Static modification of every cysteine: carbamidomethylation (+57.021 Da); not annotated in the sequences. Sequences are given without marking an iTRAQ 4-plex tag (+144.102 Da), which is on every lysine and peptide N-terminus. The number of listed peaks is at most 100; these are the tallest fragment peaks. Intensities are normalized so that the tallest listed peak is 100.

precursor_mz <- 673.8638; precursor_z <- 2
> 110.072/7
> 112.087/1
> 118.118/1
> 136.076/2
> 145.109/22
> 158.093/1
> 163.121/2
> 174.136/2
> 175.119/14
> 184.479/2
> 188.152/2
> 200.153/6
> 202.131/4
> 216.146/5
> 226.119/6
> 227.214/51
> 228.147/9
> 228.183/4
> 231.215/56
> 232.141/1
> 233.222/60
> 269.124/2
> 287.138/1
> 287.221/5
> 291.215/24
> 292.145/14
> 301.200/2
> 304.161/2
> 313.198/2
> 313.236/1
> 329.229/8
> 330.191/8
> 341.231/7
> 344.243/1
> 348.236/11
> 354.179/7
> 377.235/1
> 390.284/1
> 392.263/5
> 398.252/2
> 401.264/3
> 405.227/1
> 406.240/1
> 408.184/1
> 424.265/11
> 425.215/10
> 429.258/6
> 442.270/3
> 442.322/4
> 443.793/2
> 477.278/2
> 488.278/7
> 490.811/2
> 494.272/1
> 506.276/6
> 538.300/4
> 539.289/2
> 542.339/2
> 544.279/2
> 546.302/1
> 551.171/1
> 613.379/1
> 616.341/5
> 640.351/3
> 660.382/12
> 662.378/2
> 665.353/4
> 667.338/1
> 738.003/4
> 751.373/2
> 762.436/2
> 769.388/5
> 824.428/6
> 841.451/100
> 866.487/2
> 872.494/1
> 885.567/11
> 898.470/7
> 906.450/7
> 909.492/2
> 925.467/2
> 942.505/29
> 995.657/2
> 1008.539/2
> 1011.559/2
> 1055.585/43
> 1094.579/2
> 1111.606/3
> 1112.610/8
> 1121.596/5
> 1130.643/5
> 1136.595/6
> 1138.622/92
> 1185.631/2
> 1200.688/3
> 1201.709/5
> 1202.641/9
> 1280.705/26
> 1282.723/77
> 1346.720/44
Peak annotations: y_1 +R = 175.12, y_2 +E = 304.16, y_4 +AI = 488.28, y_5 +Q = 616.34, y_7 +PQ = 841.45, y_8 +T = 942.51, y_9 +I = 1055.59, b_1 +M[Oxidation] = 292.15, b_2 +I = 405.23, b_3 +T = 506.28, y_1-NH3 = 158.09, y_2-NH3 = 287.14, y_7-NH3 = 824.43, y_8-NH3 = 925.47, b_2-CH4SO = 341.23, b_7-CH4SO = 866.49, a_2 = 377.24, precursor-NH3²⁺ = 665.35, precursor = 1346.72, internal PQQ = 354.18, internal PQQA = 425.22, internal PQQAI = 538.30, internal PQQAIE = 667.34, immonium R-NH3 = 112.09, cleaved tag = 145.11
ID: M[Oxidation]ITPQQAIER
Confidence: 99%
Monoisotopic mass: 1345.7146 Da
Precursor mass error: -1.1 ppm
Matched intensity: 34%
Protein match: Anthranilate phosphoribosyltransferase (trpD, Q5F7H5)
Protein positions: 1-10
Precursor neutral mass: 1345.713 Da

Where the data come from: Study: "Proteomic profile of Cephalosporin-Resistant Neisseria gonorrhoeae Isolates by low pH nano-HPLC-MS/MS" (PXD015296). Origin (species): Neisseria gonorrhoeae. The sample: material: cells; medium: GC agar; time: 20 h growth; extract: whole-cell lysate, tryptic peptides; itraq channels: reference strain ATCC 49226 (114) and three cephalosporin-resistant clinical isolates (115, 116, 117). Cleavage enzyme: trypsin. The measurements were made on Q Exactive.